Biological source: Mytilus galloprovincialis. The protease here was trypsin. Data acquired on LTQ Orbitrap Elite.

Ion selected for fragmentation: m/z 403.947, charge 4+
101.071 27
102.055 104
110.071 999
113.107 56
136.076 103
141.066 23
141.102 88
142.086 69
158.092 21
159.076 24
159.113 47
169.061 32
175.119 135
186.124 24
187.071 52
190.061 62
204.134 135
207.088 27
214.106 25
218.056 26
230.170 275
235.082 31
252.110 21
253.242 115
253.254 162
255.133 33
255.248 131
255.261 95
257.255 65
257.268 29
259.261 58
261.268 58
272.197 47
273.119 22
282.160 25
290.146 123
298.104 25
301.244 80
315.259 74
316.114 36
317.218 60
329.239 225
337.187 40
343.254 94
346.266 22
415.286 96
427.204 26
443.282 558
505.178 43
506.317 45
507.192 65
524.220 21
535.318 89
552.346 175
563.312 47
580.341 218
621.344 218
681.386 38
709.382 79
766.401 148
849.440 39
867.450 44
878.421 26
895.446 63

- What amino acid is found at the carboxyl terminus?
  R = arginine.

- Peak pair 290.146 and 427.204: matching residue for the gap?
  Difference 137.058, in line with histidine (H) (residue mass 137.059).

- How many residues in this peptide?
  11 residues.

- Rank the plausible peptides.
  (+229.16)-IYDHQGENHDR
Match probability: 99%

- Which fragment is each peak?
  175.119: y(1) | 290.146: y(2) | 427.204: y(3) | 214.106: y(3)++ | 343.254: b(1) | 506.317: b(2) | 621.344: b(3) | 158.092: y(1)-NH3 | 273.119: y(2)-NH3 | 524.220: y(4)-NH3 | 315.259: a(1) | 101.071: immonium Q | 102.055: immonium E | 110.071: immonium H | 136.076: immonium Y | 230.170: tag ion

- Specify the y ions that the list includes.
  y1, y2 and y3.

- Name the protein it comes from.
  Uncharacterized protein (MGAL_10B064584, A0A8B6BEP2), residues 1060 to 1070.

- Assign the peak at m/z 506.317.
  m/z 506.317: b(2), the first 2 residues (IY), charge 1+.

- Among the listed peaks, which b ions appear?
  b1, b2 and b3.